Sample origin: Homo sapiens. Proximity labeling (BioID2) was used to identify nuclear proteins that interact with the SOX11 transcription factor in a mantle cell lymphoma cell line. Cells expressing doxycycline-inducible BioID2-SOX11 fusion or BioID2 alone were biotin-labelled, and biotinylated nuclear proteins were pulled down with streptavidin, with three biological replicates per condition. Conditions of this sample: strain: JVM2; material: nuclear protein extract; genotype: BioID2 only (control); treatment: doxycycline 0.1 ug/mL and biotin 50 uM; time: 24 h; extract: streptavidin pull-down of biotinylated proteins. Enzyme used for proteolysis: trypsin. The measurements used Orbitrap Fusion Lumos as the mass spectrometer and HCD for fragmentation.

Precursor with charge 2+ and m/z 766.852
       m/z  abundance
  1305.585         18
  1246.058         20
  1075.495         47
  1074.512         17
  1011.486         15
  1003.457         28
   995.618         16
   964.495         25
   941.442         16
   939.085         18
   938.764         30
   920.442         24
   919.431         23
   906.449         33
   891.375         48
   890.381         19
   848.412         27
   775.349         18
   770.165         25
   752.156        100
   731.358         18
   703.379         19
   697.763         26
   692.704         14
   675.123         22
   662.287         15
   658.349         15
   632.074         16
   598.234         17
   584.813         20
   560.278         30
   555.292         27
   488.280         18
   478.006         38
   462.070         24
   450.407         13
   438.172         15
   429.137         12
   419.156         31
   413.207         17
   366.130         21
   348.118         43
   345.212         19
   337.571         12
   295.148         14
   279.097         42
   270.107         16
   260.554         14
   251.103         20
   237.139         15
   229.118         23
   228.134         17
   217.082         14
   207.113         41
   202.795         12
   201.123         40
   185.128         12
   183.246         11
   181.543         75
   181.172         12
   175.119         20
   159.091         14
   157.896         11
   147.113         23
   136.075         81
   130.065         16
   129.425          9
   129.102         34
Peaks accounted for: {"y1-H2O": 129.102, "y1": 147.113, "a2": 201.123, "b2": 229.118, "y3": 345.212, "y7": 775.349, "y8": 890.381, "y9": 1003.457}
Proposed sequence: DLTEALDEDADPTK
Estimated probability: 0.90
Lower-ranked matches: none
Modified residues: none
Calculated mass: 1531.6890 Da
Matched intensity: 12%
Bond coverage: 6 of 13
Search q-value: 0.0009
Stretches of unproven order: D1-L2, T3-A5, E8-D11, P12-T13